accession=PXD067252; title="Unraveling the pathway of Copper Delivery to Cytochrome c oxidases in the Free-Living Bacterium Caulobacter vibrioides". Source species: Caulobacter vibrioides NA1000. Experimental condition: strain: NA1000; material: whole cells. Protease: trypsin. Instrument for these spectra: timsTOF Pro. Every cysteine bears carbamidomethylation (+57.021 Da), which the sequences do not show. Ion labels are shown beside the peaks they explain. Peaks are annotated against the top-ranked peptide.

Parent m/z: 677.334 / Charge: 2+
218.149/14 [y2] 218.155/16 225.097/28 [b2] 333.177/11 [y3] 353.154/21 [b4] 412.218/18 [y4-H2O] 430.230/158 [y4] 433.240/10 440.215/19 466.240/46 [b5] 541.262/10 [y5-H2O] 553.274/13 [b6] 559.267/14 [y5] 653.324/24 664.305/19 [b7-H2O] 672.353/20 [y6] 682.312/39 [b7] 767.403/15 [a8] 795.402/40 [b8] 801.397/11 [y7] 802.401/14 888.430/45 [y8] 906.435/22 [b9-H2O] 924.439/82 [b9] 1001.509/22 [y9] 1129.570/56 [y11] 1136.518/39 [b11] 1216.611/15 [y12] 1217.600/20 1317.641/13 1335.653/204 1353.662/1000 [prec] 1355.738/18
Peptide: HSGALSELEPDAK
Confidence in the match: 99%
PTMs: none | Intensity explained: 84% | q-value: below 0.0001 | Protein match: Methionine adenosyltransferase (metK, A0A0H3C5U2) | Protein's organism: Caulobacter vibrioides